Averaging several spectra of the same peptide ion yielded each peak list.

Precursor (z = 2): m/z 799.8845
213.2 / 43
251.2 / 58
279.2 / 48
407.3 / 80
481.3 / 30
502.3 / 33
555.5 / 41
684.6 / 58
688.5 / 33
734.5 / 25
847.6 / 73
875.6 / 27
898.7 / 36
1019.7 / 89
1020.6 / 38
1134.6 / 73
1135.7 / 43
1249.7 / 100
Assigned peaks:
m/z 407.3: y3
m/z 481.3: y8 2+
m/z 502.3: y4-H2O
m/z 734.5: b7-H2O
m/z 847.6: y7
m/z 1019.7: y9
m/z 1020.6: y9 13C
m/z 1134.6: y10
m/z 1135.7: y10 13C
m/z 1249.7: y11
Ranking:
1. VSYDDGDVEVLM(+15.99)LK: 0.90
PTMs: oxidation on M12 | Molecular formula: C69H111N15O26S | Calculated monoisotopic mass: 1597.7545 Da | Cleavages seen: 6 of 13 | Residues the ladder does not order: V1-Y3, V8-L11, M12-K14

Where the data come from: Sample: Zea mays. Fragmented by HCD. Fragments were measured at unit resolution, so match them within 0.5 m/z.